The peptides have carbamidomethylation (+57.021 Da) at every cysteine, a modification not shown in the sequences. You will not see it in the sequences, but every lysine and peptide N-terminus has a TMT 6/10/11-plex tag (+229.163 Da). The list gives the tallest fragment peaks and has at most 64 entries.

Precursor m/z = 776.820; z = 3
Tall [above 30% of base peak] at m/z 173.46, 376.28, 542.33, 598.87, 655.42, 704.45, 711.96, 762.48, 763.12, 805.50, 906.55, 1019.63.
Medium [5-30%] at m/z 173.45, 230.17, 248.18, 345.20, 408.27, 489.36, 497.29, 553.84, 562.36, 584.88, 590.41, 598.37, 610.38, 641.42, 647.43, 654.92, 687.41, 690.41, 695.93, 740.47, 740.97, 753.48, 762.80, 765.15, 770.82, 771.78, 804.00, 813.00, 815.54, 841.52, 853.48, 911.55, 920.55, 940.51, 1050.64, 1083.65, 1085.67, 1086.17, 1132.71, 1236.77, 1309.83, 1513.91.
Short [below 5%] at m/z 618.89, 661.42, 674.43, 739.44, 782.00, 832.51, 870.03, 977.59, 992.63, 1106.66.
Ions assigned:
y1 +K 376.28
y2 +L 489.36
y3 +T 590.41
y4 +G 647.43
y5 +G 704.45
y6 +T 805.50
y7 +T 906.55
y8 +L 1019.63
y9 +L 1132.71
y13 1513.91
y15^2 +IK 992.63
b1 +D 345.20
b3 +IK 815.54
b3^2 408.27
b6 +PGN 1083.65
b6^2 542.33
b7^2 +L 598.87
b8 +L 1309.83
b8^2 655.42
b9^2 +L 711.96
b10^2 +T 762.48
b11^2 +T 813.00
b12^2 +G 841.52
b13^2 +G 870.03
b14^2 +T 920.55
b10-H2O^2 753.48
b11-H2O^2 804.00
b12-H2O^2 832.51
b14-H2O^2 911.55
precursor-H2O^3 770.82
whole tag 230.17
Call: DIKPGNLLLTTGGTLK, probability 99%
Matched intensity: 67%; Protein match: Serine/threonine-protein kinase STK11 (STK11, Q15831); Location: 176-191

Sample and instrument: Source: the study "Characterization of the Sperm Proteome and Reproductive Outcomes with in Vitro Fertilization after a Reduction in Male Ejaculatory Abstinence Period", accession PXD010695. Sample source (organism): Homo sapiens. Sperm proteins digested with trypsin; label-free LC-MS/MS proteomics and analysis of lysine modifications (trimethyl, butyryl, propionyl, malonyl). The sample: material: sperm from semen; clinical group: normal. The peptides come from proteins digested with trypsin. MS/MS on Orbitrap Fusion, fragmentation by HCD.